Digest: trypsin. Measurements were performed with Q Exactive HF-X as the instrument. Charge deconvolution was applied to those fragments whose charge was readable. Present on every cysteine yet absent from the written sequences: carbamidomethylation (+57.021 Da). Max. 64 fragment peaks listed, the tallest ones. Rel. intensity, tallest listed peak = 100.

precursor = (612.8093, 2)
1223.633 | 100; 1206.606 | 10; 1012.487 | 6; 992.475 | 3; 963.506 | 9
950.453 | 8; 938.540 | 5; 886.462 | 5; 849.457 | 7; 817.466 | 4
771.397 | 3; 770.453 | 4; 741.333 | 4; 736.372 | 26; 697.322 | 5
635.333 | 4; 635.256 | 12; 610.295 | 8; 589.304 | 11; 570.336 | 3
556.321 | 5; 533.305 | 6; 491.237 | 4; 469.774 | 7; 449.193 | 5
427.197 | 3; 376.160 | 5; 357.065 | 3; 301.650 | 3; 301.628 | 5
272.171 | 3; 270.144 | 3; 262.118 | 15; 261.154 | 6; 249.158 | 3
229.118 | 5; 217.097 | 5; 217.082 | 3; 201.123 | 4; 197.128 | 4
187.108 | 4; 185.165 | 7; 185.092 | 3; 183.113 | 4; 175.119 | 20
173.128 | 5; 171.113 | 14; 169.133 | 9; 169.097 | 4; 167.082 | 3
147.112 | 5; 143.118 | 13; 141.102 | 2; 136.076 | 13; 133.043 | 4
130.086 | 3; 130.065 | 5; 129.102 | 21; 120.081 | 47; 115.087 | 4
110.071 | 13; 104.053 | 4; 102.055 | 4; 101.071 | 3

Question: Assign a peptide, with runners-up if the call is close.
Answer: FNNLFNTQAR (0.99)

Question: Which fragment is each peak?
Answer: 120.081 (imm. F), 736.372 (y6), 175.119 (y1), 262.118 (b2), 589.304 (y5), 963.506 (y8), 849.457 (y7), 376.160 (b3), 101.071 (imm. Q)

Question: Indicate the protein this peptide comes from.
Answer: Sphingomyelin phosphodiesterase 3 (smpd3.S, A0A1L8GEM2), residues 141 to 150; the same sequence is also encoded elsewhere (other genes: 1).

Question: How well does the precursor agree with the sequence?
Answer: The calculated m/z comes out at 612.8096, for an error of -0.5 ppm.

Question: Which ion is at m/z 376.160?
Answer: The peak at m/z 376.160 belongs to b3, i.e. the first 3 residues (FNN), charge 1+.